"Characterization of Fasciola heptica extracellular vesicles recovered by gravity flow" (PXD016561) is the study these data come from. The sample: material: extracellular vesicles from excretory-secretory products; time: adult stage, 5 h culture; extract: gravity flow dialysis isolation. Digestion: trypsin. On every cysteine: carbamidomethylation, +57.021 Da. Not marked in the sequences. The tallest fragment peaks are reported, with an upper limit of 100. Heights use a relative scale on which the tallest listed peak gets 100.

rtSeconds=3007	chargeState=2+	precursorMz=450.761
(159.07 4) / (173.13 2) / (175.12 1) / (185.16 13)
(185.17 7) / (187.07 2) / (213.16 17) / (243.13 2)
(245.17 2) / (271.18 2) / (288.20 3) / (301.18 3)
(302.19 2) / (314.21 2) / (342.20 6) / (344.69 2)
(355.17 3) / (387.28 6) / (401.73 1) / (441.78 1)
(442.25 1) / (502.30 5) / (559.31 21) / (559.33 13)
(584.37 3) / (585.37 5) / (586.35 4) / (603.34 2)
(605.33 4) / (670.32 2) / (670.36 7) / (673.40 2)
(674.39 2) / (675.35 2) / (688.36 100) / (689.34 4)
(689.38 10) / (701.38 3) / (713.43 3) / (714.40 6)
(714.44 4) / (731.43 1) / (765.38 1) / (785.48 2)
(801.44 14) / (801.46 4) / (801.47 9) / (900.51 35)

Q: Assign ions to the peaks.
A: 688.36 = y6 | 900.51 = parent | 559.31 = y5 | 213.16 = b2 | 801.44 = y7 | 185.16 = a2 | 670.36 = y6-H2O | 342.20 = b3 | 387.28 = y3 | 502.30 = y4 | 288.20 = y2 | 271.18 = y2-NH3 | 344.69 = y6^2 | 187.07 = internal EG | 314.21 = a3 | 175.12 = y1 | 442.25 = parent-NH3^2

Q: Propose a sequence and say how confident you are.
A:
1) VLEGDVLR, probability 99%

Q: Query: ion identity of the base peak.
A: That's y6 at m/z 688.36, in other words the last 6 residues (EGDVLR), charge 1+.

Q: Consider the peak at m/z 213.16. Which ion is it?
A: Ion b2 is the peak at m/z 213.16: the first 2 residues (VL), charge 1+.

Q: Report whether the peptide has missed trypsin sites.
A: Count: 0.

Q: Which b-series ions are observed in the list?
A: b2 and b3.